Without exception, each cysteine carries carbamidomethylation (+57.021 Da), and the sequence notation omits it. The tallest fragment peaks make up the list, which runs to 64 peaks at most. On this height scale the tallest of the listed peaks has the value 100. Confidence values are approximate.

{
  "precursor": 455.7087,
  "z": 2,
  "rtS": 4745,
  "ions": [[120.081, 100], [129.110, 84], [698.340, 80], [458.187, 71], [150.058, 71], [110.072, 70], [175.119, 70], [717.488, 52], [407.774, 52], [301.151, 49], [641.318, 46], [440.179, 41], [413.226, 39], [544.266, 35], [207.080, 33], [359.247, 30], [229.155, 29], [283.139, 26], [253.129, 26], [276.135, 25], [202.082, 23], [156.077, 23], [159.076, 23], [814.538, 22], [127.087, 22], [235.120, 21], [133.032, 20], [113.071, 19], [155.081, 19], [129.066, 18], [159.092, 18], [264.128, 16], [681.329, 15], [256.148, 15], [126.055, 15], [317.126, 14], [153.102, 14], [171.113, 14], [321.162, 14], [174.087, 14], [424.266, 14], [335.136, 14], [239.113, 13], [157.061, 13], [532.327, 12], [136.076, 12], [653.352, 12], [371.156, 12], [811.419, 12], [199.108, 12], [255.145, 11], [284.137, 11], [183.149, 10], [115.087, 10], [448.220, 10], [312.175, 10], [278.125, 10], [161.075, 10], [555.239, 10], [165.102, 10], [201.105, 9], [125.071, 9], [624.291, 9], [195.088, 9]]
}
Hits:
  NSVFQQGM, probability 0.99
Precursor mass error: +1.5 ppm; Share of listed intensity explained: 21%; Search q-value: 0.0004; Observed mass: 909.403 Da; Residues whose order the peaks leave open: N1-S2
Identified fragments:
m/z 120.081: imm F
m/z 150.058: y1+
m/z 301.151: b3+
m/z 207.080: y2+
m/z 283.139: b3-H2O+
m/z 202.082: b2+
m/z 317.126: y3-H2O+
m/z 174.087: a2+
m/z 335.136: y3+
m/z 448.220: b4+

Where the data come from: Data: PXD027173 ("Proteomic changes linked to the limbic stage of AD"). Taxonomy: Homo sapiens. Sample details: material: brain tissue, entorhinal cortex; clinical group: Alzheimer's disease (Braak stage III-IV); extract: NAS-d3 chemical acetylation, unenriched peptides (global proteome and acetylome). Digestion enzyme: trypsin. Tandem mass spectra were obtained on Q Exactive HF by means of HCD fragmentation.